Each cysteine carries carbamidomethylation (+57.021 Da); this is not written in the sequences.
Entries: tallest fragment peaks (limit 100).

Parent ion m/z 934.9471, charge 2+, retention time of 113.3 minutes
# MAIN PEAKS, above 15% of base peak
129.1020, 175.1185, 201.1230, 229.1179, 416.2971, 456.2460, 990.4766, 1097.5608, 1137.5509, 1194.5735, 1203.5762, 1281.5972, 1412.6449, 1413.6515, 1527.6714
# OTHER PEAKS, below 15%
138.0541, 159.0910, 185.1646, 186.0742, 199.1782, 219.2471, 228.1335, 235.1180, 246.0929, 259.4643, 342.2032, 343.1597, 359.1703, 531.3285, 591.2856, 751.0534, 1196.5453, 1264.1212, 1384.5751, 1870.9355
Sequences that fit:
1) IDINMSGFNETDDLKR isolated at M+1: strong
Calculated monoisotopic mass: 1866.8782 Da
Bond coverage: 10 of 15
Protein's organism: Homo sapiens
Residues the ladder does not order: I1-D2, N9-D12, L14-K15
Identified fragments:
175.1185,y(1)
416.2971,y(3)
531.3285,y(4)
990.4766,y(8)
1137.5509,y(9)
1194.5735,y(10)
1281.5972,y(11)
1412.6449,y(12)
229.1179,b(2)
342.2032,b(3)
456.2460,b(4)
201.1230,a(2)
228.1335,int IN
343.1597,int DIN
1413.6515,y(12) isotope

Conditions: Organism: Homo sapiens. Conditions of this sample: material: saphenous vein tissue; clinical group: normal saphenous vein; extract: 0.5 M NaCl extract. Digestion enzyme: trypsin. Ions fragmented via HCD.